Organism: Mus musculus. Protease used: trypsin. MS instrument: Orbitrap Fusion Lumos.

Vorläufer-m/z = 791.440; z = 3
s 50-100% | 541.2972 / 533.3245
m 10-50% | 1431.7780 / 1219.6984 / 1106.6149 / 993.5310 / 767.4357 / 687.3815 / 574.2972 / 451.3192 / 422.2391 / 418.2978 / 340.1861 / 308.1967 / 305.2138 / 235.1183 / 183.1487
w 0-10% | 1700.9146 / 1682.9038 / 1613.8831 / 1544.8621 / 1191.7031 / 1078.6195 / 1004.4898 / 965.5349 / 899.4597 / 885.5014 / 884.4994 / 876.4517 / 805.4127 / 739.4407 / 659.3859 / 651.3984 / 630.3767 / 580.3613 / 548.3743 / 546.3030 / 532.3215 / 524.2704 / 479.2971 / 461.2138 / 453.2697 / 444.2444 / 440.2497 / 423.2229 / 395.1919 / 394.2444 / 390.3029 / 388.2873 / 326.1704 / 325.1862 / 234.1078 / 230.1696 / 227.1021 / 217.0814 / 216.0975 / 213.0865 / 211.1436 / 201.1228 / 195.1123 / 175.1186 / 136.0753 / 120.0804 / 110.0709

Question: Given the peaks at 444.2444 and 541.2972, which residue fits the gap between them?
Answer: The peaks are 97.0528 apart, matching proline (P) with residue mass 97.0528.

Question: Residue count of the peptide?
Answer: The peptide is 19 residues long.

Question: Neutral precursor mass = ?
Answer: By the relation M = (m/z − 1.00728) × 3, M is 2371.298 Da.

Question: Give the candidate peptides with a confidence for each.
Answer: (tmtpro)-LDPHPELLPDLSSLPPINT (confident, 99%)

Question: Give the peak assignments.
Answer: 533.3245 = b2, 541.2972 = y5, 1106.6149 = b7, 1219.6984 = b8, 767.4357 = b4, 1431.7780 = b10, 993.5310 = b6, 687.3815 = internal PHPELL, 574.2972 = internal PHPEL, 340.1861 = internal PEL, 418.2978 = b1, 183.1487 = internal LP-CO, 422.2391 = internal PPIN, 235.1183 = internal PH, 308.1967 = internal LPP, 305.2138 = intact tag, 1078.6195 = a7, 461.2138 = internal PHPE, 444.2444 = y4, 211.1436 = internal LP, 213.0865 = internal DP, 325.1862 = internal PIN, 227.1021 = internal PE, 453.2697 = internal PELL, 1700.9146 = b13-H2O, 326.1704 = internal LPD, 1613.8831 = b12-H2O, 739.4407 = a4, 1191.7031 = a8, 216.0975 = y2-H2O, 234.1078 = y2, 217.0814 = y2-NH3, 110.0709 = Imm-H, 1544.8621 = b11, 524.2704 = y5-NH3, 195.1123 = internal PP, 390.3029 = a1, 630.3767 = b3, 201.1228 = internal LS, 965.5349 = a6

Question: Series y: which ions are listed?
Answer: y2, y4 and y5.